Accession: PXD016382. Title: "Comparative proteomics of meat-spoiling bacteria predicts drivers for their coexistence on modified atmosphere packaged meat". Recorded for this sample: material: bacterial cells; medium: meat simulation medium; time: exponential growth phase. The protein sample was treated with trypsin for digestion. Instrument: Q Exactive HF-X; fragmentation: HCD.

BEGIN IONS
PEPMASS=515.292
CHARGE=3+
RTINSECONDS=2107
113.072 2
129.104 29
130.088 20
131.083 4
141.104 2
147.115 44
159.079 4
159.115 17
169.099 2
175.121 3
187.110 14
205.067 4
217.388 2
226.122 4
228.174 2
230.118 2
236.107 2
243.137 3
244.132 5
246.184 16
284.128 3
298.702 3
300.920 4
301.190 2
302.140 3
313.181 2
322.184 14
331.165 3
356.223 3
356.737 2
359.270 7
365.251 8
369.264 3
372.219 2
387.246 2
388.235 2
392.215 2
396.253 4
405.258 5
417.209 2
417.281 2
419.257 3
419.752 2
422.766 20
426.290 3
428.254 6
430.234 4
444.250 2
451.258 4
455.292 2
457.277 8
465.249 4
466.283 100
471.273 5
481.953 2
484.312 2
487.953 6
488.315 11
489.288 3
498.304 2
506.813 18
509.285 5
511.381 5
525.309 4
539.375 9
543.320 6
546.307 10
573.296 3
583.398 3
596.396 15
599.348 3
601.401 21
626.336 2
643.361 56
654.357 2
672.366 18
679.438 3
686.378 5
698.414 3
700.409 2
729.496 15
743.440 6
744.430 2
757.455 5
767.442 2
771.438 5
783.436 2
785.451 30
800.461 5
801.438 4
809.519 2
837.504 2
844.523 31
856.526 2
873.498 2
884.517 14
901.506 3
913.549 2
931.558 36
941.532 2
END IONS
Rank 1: RVIGIGM[Oxidation]GTPGTVNR - near certain
Intensity explained: 21%; Cleavages seen: 11 of 14; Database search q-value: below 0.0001; Residues whose order the peaks leave open: R1-I3, V13-N14
Ions assigned:
ion	m/z
y1	175.121
y3	388.235
y4	489.288
y5	546.307
y6	643.361
y6^2+	322.184
y8	801.438
b3	369.264
b4	426.290
b5	539.375
b6	596.396
b6^2+	298.702
b7	743.440
b7^2+	372.219
b8	800.461
b9	901.506
b9^2+	451.258
y4-H2O	471.273
y6-NH3	626.336
y6-H2O^2+	313.181
b7-CH4SO	679.438
b8-NH3	783.436
b8-NH3^2+	392.215
b9-CH4SO	837.504
a5	511.381
prec-H2O^3+	509.285
Probable co-eluting peptide: VSDKIEIVK/2 at m/z 515.82, with y1 147.115, b2 187.110, y2 246.184, b3 302.140, y3 359.270, b4 430.234, y4 488.315, b5 543.320, y5 601.401, b6 672.366, y6 729.496, b7 785.451, y7 844.523, b8 884.517, y8 931.558